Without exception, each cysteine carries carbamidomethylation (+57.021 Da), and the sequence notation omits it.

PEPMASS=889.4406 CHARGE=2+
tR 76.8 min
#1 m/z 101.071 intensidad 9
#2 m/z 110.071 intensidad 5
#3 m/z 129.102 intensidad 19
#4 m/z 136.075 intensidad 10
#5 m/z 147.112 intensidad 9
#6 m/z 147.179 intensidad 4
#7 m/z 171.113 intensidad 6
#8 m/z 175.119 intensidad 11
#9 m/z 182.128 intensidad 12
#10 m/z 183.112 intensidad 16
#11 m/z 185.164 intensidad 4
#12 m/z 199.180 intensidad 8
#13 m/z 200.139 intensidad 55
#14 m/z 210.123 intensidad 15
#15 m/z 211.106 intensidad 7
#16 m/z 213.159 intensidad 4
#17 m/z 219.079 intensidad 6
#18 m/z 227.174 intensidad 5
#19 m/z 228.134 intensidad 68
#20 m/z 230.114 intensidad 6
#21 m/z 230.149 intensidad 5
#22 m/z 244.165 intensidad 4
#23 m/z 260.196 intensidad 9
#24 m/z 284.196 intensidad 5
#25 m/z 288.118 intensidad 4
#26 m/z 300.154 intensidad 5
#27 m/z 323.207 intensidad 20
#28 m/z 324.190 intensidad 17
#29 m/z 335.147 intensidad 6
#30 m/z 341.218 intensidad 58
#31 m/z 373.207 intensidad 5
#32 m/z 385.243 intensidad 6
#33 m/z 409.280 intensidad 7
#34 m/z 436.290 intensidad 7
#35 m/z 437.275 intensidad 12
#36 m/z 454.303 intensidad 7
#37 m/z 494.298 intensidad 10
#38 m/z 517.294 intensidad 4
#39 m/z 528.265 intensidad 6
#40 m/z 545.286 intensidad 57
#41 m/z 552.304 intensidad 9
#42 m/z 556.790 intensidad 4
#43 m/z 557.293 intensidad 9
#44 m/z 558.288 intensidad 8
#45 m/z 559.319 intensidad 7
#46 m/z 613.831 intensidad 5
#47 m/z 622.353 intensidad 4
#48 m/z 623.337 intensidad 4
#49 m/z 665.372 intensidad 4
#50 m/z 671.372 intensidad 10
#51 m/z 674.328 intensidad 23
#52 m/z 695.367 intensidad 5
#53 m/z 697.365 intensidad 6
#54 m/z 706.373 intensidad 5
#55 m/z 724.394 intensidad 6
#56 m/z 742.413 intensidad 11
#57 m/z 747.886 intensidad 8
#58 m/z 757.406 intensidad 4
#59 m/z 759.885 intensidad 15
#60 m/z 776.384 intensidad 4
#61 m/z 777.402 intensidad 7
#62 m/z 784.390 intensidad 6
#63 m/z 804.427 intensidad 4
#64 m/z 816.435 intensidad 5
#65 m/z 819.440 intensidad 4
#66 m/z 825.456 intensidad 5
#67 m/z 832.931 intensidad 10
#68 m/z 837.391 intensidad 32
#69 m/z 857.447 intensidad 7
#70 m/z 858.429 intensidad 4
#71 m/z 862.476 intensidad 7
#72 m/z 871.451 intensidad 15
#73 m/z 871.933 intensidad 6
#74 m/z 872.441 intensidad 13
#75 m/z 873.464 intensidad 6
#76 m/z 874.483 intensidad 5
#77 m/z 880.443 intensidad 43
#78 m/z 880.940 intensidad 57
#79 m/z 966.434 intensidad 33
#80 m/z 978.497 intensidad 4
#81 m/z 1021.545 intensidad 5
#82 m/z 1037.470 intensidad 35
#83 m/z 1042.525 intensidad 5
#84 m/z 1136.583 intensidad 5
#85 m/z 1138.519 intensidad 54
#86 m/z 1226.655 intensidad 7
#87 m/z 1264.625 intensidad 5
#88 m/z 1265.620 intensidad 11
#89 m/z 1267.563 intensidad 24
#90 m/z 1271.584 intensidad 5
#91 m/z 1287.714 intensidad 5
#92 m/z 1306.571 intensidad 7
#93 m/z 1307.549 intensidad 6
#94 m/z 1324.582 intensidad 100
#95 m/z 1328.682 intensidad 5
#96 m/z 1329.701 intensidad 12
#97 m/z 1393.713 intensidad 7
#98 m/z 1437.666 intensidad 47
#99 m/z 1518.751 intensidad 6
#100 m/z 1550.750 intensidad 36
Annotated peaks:
175.119  y1 +R
335.147  y2 +C
545.286  y4 +PL
674.328  y5 +E
837.391  y6 +Y
966.434  y7 +E
1037.470  y8 +A
1138.519  y9 +T
1267.563  y10 +E
1324.582  y11 +G
1437.666  y12 +L
1550.750  y13 +L
228.134  b2 +QV
341.218  b3 +L
454.303  b4 +L
1306.571  y11-H2O
1307.549  y11-NH3
210.123  b2-H2O
211.106  b2-NH3
323.207  b3-H2O
324.190  b3-NH3
436.290  b4-H2O
437.275  b4-NH3
494.298  b5-NH3
622.353  b6-H2O
623.337  b6-NH3
101.071  a1
200.139  a2
880.443  prec-H2O++
185.164  VL-CO internal
199.180  LL-CO internal
213.159  VL internal
227.174  LL internal
288.118  GET internal
300.154  LGE internal
136.075  immonium Y
880.940  prec-H2O++ M+1
What it could be:
1) QVLLGETAEYEPLCR [99%]
Elemental formula: C77H124N20O26S
Monoisotopic mass: 1776.8716 Da
Precursor error: -2.8 ppm
Intensity explained: 67%
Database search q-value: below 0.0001
Measured neutral mass: 1776.867 Da
Order taken from the database: Q1-V2, P12-L13
Probably mixed in: LGLTKEDFHAIYELK (2+), giving y1 147.112, b2 171.113, y2 260.196, b3 284.196, b4 385.243, y4 552.304, b7 757.406, y10 1264.625

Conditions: Digested with trypsin. Measured on Orbitrap Exploris 480 (HCD).